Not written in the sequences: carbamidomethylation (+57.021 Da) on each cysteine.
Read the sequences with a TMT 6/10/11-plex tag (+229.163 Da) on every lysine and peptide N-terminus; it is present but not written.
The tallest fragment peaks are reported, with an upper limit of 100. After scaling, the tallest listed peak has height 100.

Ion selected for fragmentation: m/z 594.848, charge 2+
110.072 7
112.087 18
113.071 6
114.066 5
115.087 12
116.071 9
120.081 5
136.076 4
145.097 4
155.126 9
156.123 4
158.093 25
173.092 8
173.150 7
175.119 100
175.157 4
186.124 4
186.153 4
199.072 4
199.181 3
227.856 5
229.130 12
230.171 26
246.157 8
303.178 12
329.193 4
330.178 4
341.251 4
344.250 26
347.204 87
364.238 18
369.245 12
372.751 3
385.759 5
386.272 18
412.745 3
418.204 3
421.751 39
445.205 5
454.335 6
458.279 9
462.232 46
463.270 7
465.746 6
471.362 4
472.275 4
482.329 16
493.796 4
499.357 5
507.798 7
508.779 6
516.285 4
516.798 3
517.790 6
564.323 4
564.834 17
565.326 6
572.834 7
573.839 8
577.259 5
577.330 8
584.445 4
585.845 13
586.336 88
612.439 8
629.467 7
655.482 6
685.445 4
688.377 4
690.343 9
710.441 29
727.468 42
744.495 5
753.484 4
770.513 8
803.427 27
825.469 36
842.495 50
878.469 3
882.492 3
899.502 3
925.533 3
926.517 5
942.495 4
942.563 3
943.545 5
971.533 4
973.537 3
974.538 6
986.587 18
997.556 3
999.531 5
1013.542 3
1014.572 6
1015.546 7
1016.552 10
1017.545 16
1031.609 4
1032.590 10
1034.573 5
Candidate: RLLDDTAR
Confidence in the match: almost certain
Theoretical neutral mass: 1187.6825 Da
Explained intensity: 69%
Bonds covered: 7 of 7
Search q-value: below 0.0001
Protein's organism: Drosophila melanogaster
Measured neutral mass: 1187.681 Da
Order taken from the database: none
Identified fragments: 112.09 (imm R-NH3); 145.10 (internal TA-CO); 158.09 (y1-NH3); 173.09 (internal TA); 175.12 (y1); 229.13 (y2-NH3); 230.17 (whole tag); 246.16 (y2); 329.19 (y3-H2O); 330.18 (y3-NH3); 347.20 (y3); 364.24 (b4(2+)); 386.27 (b1); 412.75 (b5-H2O(2+)); 421.75 (b5(2+)); 445.21 (y4-NH3); 462.23 (y4); 463.27 (b6-H2O(2+)); 471.36 (a2); 472.28 (b6(2+)); 482.33 (b2-NH3); 499.36 (b2); 507.80 (b7(2+)); 577.26 (y5); 584.45 (a3); 585.85 (prec-H2O(2+)); 586.34 (prec-NH3(2+)); 612.44 (b3); 690.34 (y6); 710.44 (b4-NH3); 727.47 (b4); 803.43 (y7); 825.47 (b5-NH3); 842.50 (b5); 925.53 (b6-H2O); 926.52 (b6-NH3); 943.55 (b6); 986.59 (a7); 997.56 (b7-NH3); 1014.57 (b7)

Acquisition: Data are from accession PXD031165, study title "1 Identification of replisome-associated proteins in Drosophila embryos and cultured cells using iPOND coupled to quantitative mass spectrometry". The biological material was derived from Drosophila melanogaster. Conditions of this sample: extract: iPOND streptavidin pull-down of EdU-labelled nascent chromatin; multiplexed conditions: EdU pulse and thymidine chase replicates. Enzymatic digestion was performed using trypsin. The experiment used HCD for fragmentation.